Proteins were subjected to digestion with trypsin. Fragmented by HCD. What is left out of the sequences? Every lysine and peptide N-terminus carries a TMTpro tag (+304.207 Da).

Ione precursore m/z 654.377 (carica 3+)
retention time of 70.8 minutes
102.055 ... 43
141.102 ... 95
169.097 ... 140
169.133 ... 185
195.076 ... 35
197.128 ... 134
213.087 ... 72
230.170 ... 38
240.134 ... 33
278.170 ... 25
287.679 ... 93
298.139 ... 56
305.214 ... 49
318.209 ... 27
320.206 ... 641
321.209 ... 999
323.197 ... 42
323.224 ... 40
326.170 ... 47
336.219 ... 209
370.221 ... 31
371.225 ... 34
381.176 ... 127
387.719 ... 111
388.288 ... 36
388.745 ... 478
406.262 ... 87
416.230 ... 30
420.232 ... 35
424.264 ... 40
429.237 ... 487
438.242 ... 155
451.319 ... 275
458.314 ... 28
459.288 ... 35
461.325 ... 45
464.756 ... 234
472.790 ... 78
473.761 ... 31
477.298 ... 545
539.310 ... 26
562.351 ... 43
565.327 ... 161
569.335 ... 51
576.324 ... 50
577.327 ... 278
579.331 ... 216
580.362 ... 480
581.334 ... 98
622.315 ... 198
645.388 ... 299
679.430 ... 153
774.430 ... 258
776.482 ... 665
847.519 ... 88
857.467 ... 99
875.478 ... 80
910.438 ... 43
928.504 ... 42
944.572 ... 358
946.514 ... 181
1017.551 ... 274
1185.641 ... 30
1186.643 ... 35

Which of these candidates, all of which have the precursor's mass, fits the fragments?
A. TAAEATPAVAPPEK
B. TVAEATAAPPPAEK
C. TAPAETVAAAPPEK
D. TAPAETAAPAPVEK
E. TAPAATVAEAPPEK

Chosen: D (TAPAETAAPAPVEK). The b and y ions that match come to 8 for A, 3 for B, 7 for C, 17 for D and 5 for E.

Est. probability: 99%
What each peak is:
451.319: y1
580.362: y2
679.430: y3
776.482: y4
388.745: y4++
847.519: y5
424.264: y5++
944.572: y6
472.790: y6++
406.262: b1
477.298: b2
645.388: b4
774.430: b5
875.478: b6
946.514: b7
1017.551: b8
1185.641: b10
562.351: y2-H2O
459.288: b2-H2O
857.467: b6-H2O
928.504: b7-H2O
141.102: internal AP-CO
169.097: internal AP
169.133: internal PV-CO
197.128: internal PV
240.134: internal APA
298.139: internal PAE
326.170: internal PVE
102.055: E immonium
305.214: cleaved tag
1186.643: b10 isotope